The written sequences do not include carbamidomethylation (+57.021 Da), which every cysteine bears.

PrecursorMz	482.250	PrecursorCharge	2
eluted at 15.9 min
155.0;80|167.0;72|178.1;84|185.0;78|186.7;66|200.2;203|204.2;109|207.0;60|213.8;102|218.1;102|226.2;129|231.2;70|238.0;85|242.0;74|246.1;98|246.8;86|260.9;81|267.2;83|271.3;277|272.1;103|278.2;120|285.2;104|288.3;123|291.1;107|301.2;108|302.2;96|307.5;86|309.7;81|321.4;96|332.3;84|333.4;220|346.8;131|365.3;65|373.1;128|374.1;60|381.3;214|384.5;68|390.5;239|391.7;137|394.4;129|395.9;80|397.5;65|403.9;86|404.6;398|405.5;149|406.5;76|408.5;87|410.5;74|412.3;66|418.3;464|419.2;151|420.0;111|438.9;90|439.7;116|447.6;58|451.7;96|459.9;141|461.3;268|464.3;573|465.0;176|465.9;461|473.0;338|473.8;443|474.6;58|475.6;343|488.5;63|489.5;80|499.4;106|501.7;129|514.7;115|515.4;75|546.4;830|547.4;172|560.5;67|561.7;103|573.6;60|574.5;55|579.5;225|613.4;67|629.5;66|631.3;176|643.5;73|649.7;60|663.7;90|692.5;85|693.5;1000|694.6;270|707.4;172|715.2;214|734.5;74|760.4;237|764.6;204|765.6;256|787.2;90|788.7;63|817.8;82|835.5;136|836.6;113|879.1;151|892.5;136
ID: AGAAFAAAQ[Deamidated]GK
Assignment confidence: confident, 99%
Also possible: none
Modified residues: deamidation on Q9 | Calculated monoisotopic mass: 962.4821 Da | Share of listed intensity explained: 38% | Cleavages seen: 9 of 10 | Protein: Secreted protein (SLIV_27025, A0ABN4E7D2) | Protein positions: 233-243 | Order not shown by the fragments: G10-K11
Ion assignments: b3 200.2 | y2 204.2 | b4 271.3 | y3 333.4 | y4 404.6 | y4 iso1 405.5 | b5 418.3 | b5 iso1 419.2 | prec-18^2 473.0 | y5 475.6 | b6 489.5 | y6 546.4 | y6 iso1 547.4 | b7 560.5 | b8-18 613.4 | y7 693.5 | y7 iso1 694.6 | b9 760.4 | y8 764.6 | y9 835.5 | y10 892.5

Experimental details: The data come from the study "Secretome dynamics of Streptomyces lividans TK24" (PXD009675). The origin of the sample is Streptomyces lividans TK24. Culture supernatant filtered, proteins precipitated with TCA/acetone; in-solution digestion (MM, MMCAS) or in-gel digestion (NB, Ph); peptides analysed on Orbitrap Q Exactive / LTQ Orbitrap Velos. Conditions of this sample: strain: TK24; material: culture supernatant (secretome); medium: minimal medium; time: late-log exponential phase; method: in-solution digestion. The proteins were cleaved with trypsin. Acquired with CID fragmentation. Fragment masses are of low resolution, good to about 0.5 m/z.